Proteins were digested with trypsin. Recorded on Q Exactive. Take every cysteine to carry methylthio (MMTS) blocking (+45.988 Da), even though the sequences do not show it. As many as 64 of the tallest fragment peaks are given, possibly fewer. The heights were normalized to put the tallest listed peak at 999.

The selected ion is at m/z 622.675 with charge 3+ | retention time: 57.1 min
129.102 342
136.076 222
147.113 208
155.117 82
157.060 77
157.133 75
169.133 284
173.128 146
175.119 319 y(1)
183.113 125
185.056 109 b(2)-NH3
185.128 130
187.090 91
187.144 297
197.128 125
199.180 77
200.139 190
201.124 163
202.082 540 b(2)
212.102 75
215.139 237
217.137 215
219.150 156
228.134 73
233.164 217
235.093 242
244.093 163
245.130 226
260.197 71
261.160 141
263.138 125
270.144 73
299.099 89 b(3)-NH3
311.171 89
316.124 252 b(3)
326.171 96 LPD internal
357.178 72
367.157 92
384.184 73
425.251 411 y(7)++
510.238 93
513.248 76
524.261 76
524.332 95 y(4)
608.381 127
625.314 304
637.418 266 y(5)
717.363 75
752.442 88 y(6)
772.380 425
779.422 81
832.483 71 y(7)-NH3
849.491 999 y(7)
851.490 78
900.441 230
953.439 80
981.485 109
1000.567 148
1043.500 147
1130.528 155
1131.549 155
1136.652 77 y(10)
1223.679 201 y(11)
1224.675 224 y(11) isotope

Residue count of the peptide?
It contains 17 residues.

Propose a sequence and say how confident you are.
SNNITISSSLPDIVHLR
How sure: near certain

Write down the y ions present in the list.
y1, y4, y5, y6, y7, y10 and y11.

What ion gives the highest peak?
For m/z 849.491, the assignment is y(7): the last 7 residues (PDIVHLR), charge 1+.

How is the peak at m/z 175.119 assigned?
m/z: 175.119 | Ion: y(1) | Description: the last residue (R), charge 1+